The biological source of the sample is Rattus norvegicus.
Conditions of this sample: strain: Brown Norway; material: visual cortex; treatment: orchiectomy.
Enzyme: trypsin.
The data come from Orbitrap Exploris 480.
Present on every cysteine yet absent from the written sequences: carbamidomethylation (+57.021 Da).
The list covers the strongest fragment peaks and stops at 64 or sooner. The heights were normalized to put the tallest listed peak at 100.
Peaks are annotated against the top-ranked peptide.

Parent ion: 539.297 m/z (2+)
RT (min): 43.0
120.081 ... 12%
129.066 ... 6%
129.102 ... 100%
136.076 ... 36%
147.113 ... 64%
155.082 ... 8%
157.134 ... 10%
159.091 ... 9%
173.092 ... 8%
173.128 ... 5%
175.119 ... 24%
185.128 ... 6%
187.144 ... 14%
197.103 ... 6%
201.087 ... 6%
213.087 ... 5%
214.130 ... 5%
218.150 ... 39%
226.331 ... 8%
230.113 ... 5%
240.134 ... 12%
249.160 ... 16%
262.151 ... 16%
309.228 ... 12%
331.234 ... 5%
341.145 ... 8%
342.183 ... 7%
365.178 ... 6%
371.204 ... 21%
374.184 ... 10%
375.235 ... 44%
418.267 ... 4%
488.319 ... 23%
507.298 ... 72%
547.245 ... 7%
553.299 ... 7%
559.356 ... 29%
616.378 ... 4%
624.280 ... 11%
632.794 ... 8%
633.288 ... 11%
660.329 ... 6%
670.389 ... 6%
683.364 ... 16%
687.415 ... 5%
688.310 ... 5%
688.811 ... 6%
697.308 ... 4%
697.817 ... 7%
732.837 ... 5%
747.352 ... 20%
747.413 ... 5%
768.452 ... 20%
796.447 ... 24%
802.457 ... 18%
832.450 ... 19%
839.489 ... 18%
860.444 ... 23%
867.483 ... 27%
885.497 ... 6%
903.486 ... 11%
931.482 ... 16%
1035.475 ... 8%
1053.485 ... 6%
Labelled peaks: [(129.102, "y1-H2O"), (147.113, "y1"), (159.091, "immonium W"), (197.103, "b2-NH3"), (214.130, "b2"), (218.150, "y2"), (331.234, "y3"), (365.178, "b6-H2O++"), (374.184, "b6++"), (418.267, "y4"), (507.298, "parent-CH4SO++"), (547.245, "b4"), (660.329, "b5"), (683.364, "b6-CH4SO"), (796.447, "b7-CH4SO"), (832.450, "a7"), (860.444, "b7"), (867.483, "b8-CH4SO"), (903.486, "a8"), (931.482, "b8")]
Candidates, best first:
- GRWM[+15.9949]LSLAK, probability 99%
Molecular formula: C48H80N14O12S | Theoretical neutral mass: 1076.5801 Da | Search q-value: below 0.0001 | Source protein: 2',3'-cyclic-nucleotide 3'-phosphodiesterase (Cnp, P13233)
Probably co-isolated: EAEKLESEHPDQAQAILSR (4+), giving y1 175.119, b2 201.087, y2 262.151, y3 375.235, y4 488.319, y5 559.356, y6 687.415, b9 1053.485